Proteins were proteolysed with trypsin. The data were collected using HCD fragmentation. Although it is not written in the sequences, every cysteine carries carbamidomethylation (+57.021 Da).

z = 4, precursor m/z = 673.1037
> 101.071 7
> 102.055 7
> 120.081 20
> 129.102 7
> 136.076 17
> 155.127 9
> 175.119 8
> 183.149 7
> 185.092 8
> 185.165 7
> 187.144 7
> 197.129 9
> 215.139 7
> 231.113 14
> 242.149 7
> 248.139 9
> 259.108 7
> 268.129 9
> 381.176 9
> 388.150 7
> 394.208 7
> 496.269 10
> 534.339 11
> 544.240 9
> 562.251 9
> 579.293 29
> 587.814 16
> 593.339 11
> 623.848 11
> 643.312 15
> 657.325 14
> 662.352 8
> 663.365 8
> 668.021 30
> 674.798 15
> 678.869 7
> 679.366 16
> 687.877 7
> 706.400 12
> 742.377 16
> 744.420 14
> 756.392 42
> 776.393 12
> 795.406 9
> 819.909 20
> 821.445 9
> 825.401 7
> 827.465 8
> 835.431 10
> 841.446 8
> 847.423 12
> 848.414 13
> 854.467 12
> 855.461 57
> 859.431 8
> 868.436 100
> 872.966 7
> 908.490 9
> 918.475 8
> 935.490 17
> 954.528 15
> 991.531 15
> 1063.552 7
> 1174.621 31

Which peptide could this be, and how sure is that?
LPPGEYVVVPSTFEPNKEGDFVLR
Estimated probability: 99%

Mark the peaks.
175.12 (y1), 534.34 (y4), 835.43 (y7), 1174.62 (y10), 587.81 (y10(2+)), 776.39 (y13(2+)), 819.91 (y14(2+)), 868.44 (y15(2+)), 579.29 (y15(3+)), 859.43 (y23(3+)), 657.33 (b6), 756.39 (b7), 855.46 (b8), 954.53 (b9), 183.15 (a2), 827.47 (a8), 185.09 (int. PS), 197.13 (int. VP), 381.18 (int. PPGE), 544.24 (int. PPGEY), 562.25 (int. PSTFE), 643.31 (int. PPGEYV), 102.06 (imm(E)), 120.08 (imm(F)), 136.08 (imm(Y))

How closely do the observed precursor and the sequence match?
Error +2.1 ppm vs. calculated m/z 673.1023.